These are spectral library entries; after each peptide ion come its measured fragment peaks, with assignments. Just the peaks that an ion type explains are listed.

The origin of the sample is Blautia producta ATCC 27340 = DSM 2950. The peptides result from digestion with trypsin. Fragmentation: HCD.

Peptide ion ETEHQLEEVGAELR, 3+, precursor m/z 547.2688
101.071 : 15% "immonium Q"
102.055 : 51% "a1"
110.071 : 22% "immonium H"
129.065 : 9% "GA internal"
175.119 : 21% "y1"
201.122 : 42% "EV-28 internal"
203.102 : 12% "a2"
213.086 : 8% "b2-18"
229.118 : 11% "EV internal"
231.096 : 17% "b2"
241.081 : 8% "EE-18 internal"
259.091 : 10% "EE internal"
267.109 : 10% "EH internal"
286.139 : 13% "EVG internal"
288.201 : 23% "y2"
368.155 : 8% "TEH internal"
417.240 : 10% "y3"
479.186 : 11% "b4-18"
488.283 : 9% "y4"
496.213 : 10% "TEHQ internal"
545.303 : 100% "y5"
607.244 : 24% "b5-18"
644.372 : 25% "y6"
720.327 : 17% "b6-18"
738.340 : 7% "b6"
773.410 : 19% "y7"
849.364 : 8% "b7-18"
867.382 : 11% "b7"
978.413 : 12% "b8-18"
996.416 : 17% "b8"
Estimated probability: 0.99

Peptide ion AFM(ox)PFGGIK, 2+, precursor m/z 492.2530
104.052 : 11% "immonium M"
120.080 : 100% "immonium F"
129.101 : 61% "y1-18"
130.086 : 38% "y1-17"
147.111 : 35% "y1"
191.117 : 44% "a2"
219.112 : 26% "b2"
317.215 : 9% "y3"
374.237 : 20% "y4"
472.253 : 11% "PFGGI internal"
618.358 : 89% "y6"
701.391 : 22% "y7-64"
765.389 : 27% "y7"
Estimated probability: 0.95

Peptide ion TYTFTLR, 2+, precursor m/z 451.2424
120.080 : 5% "immonium F"
136.075 : 31% "immonium Y"
158.091 : 3% "y1-17"
175.118 : 14% "y1"
187.144 : 3% "TL-28 internal"
197.128 : 3% "TL-18 internal"
215.138 : 6% "TL internal"
221.127 : 6% "TF-28 internal"
237.122 : 100% "a2"
249.122 : 4% "TF internal"
265.117 : 10% "b2"
271.176 : 2% "y2-17"
288.202 : 4% "y2"
310.182 : 2% "y5-18^2+"
332.158 : 3% "TFT-18 internal"
348.155 : 2% "b3-18"
350.169 : 2% "TFT internal"
372.224 : 4% "y3-17"
389.248 : 11% "y3"
391.712 : 4% "y6-18^2+"
536.317 : 26% "y4"
619.355 : 4% "y5-18"
620.341 : 3% "y5-17"
637.364 : 97% "y5"
782.417 : 5% "y6-18"
800.428 : 7% "y6"
Estimated probability: 0.99

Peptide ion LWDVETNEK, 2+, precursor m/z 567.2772
102.055 : 58% "immonium E"
129.102 : 56% "y1-18"
130.086 : 18% "y1-17"
147.112 : 31% "y1"
159.091 : 32% "immonium W"
272.174 : 43% "a2"
300.168 : 14% "b2"
345.140 : 9% "ETN internal"
390.198 : 14% "y3"
491.242 : 26% "y4"
620.286 : 24% "y5"
719.346 : 25% "y6"
834.380 : 100% "y7"
1020.469 : 14% "y8"
Estimated probability: 0.99